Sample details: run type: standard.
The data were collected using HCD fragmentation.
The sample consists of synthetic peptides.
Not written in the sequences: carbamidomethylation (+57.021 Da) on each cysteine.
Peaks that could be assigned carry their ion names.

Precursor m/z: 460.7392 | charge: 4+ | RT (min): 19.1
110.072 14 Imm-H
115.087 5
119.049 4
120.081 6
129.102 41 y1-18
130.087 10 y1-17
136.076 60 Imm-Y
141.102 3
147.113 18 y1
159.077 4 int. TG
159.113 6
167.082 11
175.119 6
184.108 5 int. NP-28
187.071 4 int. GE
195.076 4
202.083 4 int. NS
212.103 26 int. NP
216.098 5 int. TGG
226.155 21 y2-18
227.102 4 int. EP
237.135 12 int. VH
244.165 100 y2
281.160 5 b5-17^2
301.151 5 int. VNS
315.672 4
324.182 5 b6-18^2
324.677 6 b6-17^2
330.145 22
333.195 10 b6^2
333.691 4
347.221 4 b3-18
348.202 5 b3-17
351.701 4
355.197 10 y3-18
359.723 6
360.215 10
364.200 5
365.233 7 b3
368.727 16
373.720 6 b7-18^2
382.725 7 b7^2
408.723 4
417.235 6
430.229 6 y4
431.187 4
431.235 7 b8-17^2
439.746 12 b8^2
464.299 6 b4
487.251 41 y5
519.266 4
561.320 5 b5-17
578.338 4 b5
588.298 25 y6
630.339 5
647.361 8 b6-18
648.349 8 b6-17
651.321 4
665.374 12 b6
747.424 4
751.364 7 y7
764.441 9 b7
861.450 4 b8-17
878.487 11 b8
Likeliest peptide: KVHVNSVNPNYTGGEPK
Match confidence: almost certain
Calculated mass: 1838.9275 Da
Share of listed intensity explained: 79%
Backbone bonds with an ion: 12 of 16
Measured neutral mass: 1838.928 Da
Residues whose order the peaks leave open: K1-H3, P9-N10, G14-E15